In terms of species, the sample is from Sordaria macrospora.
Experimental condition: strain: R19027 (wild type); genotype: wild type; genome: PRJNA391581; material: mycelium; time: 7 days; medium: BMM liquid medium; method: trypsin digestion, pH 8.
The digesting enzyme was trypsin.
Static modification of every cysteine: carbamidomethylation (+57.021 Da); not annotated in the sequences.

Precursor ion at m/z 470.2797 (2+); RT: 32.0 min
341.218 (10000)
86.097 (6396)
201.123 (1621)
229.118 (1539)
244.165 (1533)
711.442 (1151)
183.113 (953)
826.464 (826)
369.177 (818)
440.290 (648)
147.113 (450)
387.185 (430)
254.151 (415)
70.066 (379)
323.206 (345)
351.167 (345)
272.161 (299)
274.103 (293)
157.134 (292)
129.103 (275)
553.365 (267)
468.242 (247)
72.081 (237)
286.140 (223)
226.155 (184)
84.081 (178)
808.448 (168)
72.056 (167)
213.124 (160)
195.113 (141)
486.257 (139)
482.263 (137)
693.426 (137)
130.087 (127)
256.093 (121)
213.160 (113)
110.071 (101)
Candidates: {"LDGTLVPPK": 0.99}
Modifications: none; Calculated mass: 938.5437 Da; Error: +1.2 ppm; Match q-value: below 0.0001; Protein: RRM domain-containing protein (SMACR_04840, A0A8S8ZRJ9); Position in protein: 110-118
Peaks accounted for:
| m/z | ion |
|---|---|
| 70.066 | imm P |
| 72.081 | imm V |
| 84.081 | imm K-NH3 |
| 86.097 | imm L/I |
| 129.103 | y1-H2O |
| 130.087 | y1-NH3 |
| 147.113 | y1 |
| 195.113 | internal PP |
| 201.123 | a2 |
| 213.160 | internal LV |
| 226.155 | y2-H2O |
| 229.118 | b2 |
| 244.165 | y2 |
| 254.151 | internal GTL-H2O |
| 256.093 | internal DGT-H2O |
| 272.161 | internal GTL |
| 274.103 | internal DGT |
| 286.140 | b3 |
| 323.206 | y3-H2O |
| 341.218 | y3 |
| 369.177 | b4-H2O |
| 387.185 | b4 |
| 440.290 | y4 |
| 482.263 | b5-H2O |
| 553.365 | y5 |
| 693.426 | y7-H2O |
| 711.442 | y7 |
| 808.448 | y8-H2O |
| 826.464 | y8 |